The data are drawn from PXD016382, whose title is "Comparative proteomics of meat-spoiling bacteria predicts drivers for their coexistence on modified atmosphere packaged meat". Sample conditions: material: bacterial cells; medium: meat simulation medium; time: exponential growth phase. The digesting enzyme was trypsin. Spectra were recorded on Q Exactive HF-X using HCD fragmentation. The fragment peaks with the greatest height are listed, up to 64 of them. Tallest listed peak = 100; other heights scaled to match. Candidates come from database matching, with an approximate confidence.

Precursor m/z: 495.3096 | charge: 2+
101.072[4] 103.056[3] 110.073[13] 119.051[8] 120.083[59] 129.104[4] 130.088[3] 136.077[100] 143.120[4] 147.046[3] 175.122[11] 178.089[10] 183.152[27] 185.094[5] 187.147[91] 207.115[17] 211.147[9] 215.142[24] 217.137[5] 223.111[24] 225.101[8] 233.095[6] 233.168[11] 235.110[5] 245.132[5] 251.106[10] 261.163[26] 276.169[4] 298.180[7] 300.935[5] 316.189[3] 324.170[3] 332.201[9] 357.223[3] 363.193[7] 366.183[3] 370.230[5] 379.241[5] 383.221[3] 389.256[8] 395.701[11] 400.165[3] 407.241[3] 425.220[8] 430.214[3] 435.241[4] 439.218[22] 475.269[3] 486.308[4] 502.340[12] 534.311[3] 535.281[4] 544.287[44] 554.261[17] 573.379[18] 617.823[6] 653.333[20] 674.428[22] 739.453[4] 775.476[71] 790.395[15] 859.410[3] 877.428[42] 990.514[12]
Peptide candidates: {"TLTTALITR": 0.99}
Molecular formula: C43H80N12O14
Theoretical neutral mass: 988.5917 Da
Mass error: +13.1 ppm
Share of listed intensity explained: 31%
Bonds covered: 7 of 8
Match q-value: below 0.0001
Precursor neutral mass: 988.605 Da
Order taken from the database: T1-L2
Peak labels: 175.12 [y1], 276.17 [y2], 389.26 [y3], 502.34 [y4], 573.38 [y5], 674.43 [y6], 775.48 [y7], 215.14 [b2], 316.19 [b3], 379.24 [y7-H2O++], 298.18 [b3-H2O], 187.15 [a2], 486.31 [prec-H2O++]
Probable co-eluting peptide: YSFPISHVESYR (3+), giving 251.11 [b2], 425.22 [y3], 554.26 [y4], 653.33 [y5], 790.40 [y6], 877.43 [y7], 990.51 [y8]